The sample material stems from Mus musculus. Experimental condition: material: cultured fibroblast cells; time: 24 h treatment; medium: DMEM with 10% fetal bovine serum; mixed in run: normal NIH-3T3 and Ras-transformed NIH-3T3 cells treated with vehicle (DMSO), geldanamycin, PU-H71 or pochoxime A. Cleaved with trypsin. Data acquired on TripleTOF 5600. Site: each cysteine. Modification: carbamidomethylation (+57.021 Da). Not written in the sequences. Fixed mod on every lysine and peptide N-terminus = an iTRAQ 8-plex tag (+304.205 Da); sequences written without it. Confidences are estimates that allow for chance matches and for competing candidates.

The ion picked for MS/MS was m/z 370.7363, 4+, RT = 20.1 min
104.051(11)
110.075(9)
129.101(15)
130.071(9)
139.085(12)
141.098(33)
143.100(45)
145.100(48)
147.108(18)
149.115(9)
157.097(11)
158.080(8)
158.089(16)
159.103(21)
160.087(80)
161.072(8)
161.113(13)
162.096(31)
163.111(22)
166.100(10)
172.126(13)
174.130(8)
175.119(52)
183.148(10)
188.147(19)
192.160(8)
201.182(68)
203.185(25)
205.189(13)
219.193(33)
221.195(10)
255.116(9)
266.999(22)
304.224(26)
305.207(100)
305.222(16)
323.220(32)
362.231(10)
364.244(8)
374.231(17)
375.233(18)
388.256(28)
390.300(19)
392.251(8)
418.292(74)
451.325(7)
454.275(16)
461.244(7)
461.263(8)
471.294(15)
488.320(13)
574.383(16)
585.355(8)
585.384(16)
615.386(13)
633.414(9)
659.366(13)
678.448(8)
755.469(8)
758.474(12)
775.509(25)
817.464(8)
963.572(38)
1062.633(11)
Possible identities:
1. LVGMPAKR, 99%
Mods: only the fixed ones; Theoretical neutral mass: 1478.9217 Da; Precursor error: -3.8 ppm; Cleavages seen: 6 of 7; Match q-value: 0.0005; Source protein: Stress-70 protein, mitochondrial (Hspa9, P38647); Position in protein: 100-107; Taxon: Mus musculus; Precursor neutral mass: 1478.916 Da; Residues the ladder does not order: A6-K7
Matched peaks: immonium M (104.051), y1-NH3 (158.089), y1 (175.119), y4 2+ (388.256), a1 (390.300), b1 (418.292), b3 (574.383), y3 (678.448), y4-NH3 (758.474), y4 (775.509), y6 (963.572), y7 (1062.633)